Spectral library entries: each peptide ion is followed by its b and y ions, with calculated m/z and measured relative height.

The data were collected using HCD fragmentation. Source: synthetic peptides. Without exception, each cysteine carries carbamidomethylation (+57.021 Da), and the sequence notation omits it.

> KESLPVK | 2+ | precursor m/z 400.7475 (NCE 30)
343.234 100 (y3), 147.113 83 (y1)
672.393 64 (y6), 458.261 45 (b4)
543.350 34 (y5), 654.382 31 (b6)
246.181 13 (y2), 258.145 12 (b2)
555.314 9 (b5), 456.318 5 (y4)
278.160 3 (b5++), 272.179 2 (y5++)

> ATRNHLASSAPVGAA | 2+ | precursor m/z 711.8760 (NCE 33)
1009.517 100 (b10), 414.235 64 (y5)
505.262 56 (b10++), 631.834 41 (b13++)
693.379 25 (b6), 667.352 22 (b14++)
469.744 21 (b9++), 426.228 21 (b8++)
603.323 20 (b12++), 553.789 17 (b11++)
764.416 15 (b7)

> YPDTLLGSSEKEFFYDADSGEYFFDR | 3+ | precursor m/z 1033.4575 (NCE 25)
1020.442 100 (y8), 1321.533 97 (y11)
1198.503 89 (y20++), 1135.469 75 (y9)
1484.596 70 (y12), 933.410 66 (y7)
946.933 63 (b16++), 1206.506 57 (y10)
703.366 52 (b6), 175.119 50 (y1)
590.282 46 (b5), 1255.045 45 (y21++)
747.346 43 (y5), 584.283 34 (y4)
1039.965 33 (b18++), 1311.587 30 (y22++)
376.150 30 (b3), 437.214 29 (y3)
876.389 29 (y6), 660.820 29 (b12++)
734.354 29 (b13++), 1467.700 27 (b13)
477.198 26 (b4), 1083.481 21 (b19++)
261.123 19 (b2), 1018.439 18 (y16++)
889.420 18 (b15++), 290.146 13 (y2)

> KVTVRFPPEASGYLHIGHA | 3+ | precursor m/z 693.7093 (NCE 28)
926.479 100 (y17++), 976.013 63 (y18++)
954.479 24 (y9), 284.135 21 (y3)
563.324 20 (b10++), 534.278 19 (y5)
867.447 18 (y8), 397.219 17 (y4)
527.806 15 (b9++), 1025.516 15 (y10)
228.171 14 (b2), 477.743 13 (y9++)
674.836 12 (y13++), 227.114 12 (y2)
647.362 12 (y6), 716.883 11 (b13++)
810.426 10 (y7), 841.954 10 (b15++)
898.496 10 (b16++), 414.758 7 (b7++)

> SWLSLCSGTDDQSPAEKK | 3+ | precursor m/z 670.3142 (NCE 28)
868.412 100 (y16++), 811.870 87 (y15++)
274.119 82 (b2), 711.812 36 (y13++)
768.354 27 (y14++), 1017.485 18 (y9)
572.340 13 (y5), 1262.586 11 (y12)
387.203 9 (b3), 902.458 8 (y8)
631.797 7 (y12++), 275.208 7 (y2)
787.431 6 (y7), 1175.554 6 (y11)
659.372 5 (y6), 474.235 5 (b4)
147.113 5 (y1), 588.281 5 (y11++)
509.246 4 (y9++), 1422.617 4 (y13)
1118.532 4 (y10), 834.381 1 (b7)

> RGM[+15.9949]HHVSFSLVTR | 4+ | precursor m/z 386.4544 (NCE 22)
375.235 100 (y3), 528.246 60 (b9++)
276.167 56 (y2), 411.195 26 (b7++)
367.679 25 (b6++), 484.730 22 (b8++)
488.319 20 (y4), 175.119 18 (y1)
188.121 11 (y3++), 318.145 11 (b5++)
584.788 9 (b10++), 352.500 6 (b9+++)
244.663 4 (y4++), 498.224 4 (b4)
575.351 4 (y5), 635.283 3 (b5)
734.352 2 (b6)